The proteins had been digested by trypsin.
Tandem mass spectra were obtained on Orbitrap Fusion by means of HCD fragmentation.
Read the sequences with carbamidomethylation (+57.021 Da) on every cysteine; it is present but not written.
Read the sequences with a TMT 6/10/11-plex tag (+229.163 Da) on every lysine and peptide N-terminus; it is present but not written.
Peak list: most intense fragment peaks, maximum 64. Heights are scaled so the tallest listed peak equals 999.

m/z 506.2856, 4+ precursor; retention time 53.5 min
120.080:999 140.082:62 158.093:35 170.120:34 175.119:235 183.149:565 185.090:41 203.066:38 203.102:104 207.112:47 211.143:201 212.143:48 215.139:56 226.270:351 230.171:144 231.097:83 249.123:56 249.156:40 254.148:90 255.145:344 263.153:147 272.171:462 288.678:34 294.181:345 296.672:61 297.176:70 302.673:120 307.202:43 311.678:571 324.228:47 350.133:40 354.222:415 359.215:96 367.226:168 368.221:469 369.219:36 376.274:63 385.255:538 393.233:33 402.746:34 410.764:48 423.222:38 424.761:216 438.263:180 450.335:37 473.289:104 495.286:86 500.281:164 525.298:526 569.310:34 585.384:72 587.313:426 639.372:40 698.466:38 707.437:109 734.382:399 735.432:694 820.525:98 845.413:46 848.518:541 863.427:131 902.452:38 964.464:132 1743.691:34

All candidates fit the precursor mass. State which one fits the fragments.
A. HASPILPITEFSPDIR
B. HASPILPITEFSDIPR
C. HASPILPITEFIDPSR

HASPILPITEFSDIPR, option B. Ion matches (b and y): 16 for A, 18 for B and 15 for C.

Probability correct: 0.99
Ion assignments: 120.080 is Imm-F, 158.093 is y1-NH3, 175.119 is y1, 183.149 is int PI-CO, 185.090 is int SP, 203.066 is int SD, 203.102 is int TE-CO, 211.143 is int PI, 215.139 is int IT, 230.171 is whole tag, 231.097 is int TE, 254.148 is b3-H2O++, 255.145 is y2-NH3, 263.153 is b3++, 272.171 is y2, 302.673 is b4-H2O++, 311.678 is b4++, 324.228 is int PIL, 350.133 is int FSD, 359.215 is b5-H2O++, 367.226 is b1, 368.221 is b5++, 385.255 is y3, 424.761 is b6++, 438.263 is b2, 473.289 is b7++, 500.281 is y4, 525.298 is b3, 587.313 is y5, 707.437 is a5, 734.382 is y6, 735.432 is b5, 820.525 is a6, 845.413 is y7-H2O, 848.518 is b6, 863.427 is y7, 964.464 is y8